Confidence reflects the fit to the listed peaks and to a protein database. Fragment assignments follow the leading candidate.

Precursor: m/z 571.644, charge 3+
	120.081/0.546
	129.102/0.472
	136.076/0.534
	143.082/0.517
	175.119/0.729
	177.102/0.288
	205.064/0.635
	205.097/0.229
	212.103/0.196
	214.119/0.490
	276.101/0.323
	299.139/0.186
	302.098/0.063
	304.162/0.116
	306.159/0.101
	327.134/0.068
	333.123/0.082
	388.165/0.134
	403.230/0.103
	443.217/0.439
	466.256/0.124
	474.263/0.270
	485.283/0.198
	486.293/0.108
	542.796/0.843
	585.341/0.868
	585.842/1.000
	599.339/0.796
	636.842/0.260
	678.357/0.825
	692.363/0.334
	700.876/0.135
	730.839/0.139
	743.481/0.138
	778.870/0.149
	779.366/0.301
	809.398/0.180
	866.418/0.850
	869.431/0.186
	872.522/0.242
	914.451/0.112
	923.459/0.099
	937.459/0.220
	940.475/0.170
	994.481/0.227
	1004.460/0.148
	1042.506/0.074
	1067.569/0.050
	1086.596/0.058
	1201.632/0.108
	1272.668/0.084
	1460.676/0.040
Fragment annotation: 175.119: y1, 304.162: y2, 403.230: y3, 743.481: y6, 872.522: y7, 486.293: y8²⁺, 1201.632: y10, 1272.668: y11, 636.842: y11²⁺, 700.876: y12²⁺, 143.082: b2, 214.119: b3, 692.363: y12-NH3²⁺, 302.098: int. ADD, 443.217: int. DVEV
Call: AAAVQADDVEVLKVER
Reliability: very high
Other candidates: nothing close
Formula: C73H125N21O26
Calculated monoisotopic mass: 1711.9105 Da
Intensity explained: 25%
Cleavages seen: 11 of 15
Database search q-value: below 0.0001
Residues whose order the peaks leave open: V11-K13
Likely interfering peptide: M(+15.99)GAGMGFGLER, 2+, precursor 571.26. Ions: 205.064: b2, 276.101: b3, 333.123: b4, 678.357: y6, 809.398: y7, 866.418: y8, 937.459: y9, 994.481: y10

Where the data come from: The sample originates from Mus musculus. The proteins were cleaved with trypsin. MS instrument: Q Exactive HF-X | fragmentation: HCD.